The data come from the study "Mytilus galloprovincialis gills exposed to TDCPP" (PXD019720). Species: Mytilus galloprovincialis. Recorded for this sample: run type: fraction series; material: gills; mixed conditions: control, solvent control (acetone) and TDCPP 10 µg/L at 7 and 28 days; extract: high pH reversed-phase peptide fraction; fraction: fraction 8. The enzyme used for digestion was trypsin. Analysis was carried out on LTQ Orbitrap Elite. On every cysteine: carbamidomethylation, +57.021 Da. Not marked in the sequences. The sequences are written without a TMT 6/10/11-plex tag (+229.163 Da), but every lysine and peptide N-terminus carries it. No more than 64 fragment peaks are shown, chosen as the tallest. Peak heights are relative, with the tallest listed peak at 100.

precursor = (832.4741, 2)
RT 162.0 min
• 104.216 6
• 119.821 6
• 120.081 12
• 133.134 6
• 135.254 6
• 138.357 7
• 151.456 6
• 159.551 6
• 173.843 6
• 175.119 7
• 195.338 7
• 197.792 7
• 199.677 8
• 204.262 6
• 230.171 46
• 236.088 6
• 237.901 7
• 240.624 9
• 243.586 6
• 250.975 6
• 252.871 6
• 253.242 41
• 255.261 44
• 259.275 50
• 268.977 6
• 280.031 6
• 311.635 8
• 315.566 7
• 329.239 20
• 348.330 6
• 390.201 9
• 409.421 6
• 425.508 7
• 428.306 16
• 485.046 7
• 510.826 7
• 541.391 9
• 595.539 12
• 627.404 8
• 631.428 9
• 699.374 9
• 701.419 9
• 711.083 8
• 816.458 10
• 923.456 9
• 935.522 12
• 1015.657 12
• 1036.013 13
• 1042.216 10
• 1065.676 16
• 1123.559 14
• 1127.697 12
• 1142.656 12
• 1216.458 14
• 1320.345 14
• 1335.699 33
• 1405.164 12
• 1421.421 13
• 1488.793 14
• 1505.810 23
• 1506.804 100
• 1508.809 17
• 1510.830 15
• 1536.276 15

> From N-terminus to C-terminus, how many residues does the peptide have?
Residues: 13.

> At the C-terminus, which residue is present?
Residue: arginine (R).

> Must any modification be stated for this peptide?
The answer is no.

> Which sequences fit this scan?
VVLCFSPVGSTLR, confident, 99%

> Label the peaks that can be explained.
[(120.081, "imm(F)"), (175.119, "y1"), (230.171, "whole tag"), (329.239, "b1"), (428.306, "b2"), (541.391, "b3"), (701.419, "b4"), (816.458, "y8"), (935.522, "b6"), (1123.559, "y10"), (1335.699, "y12")]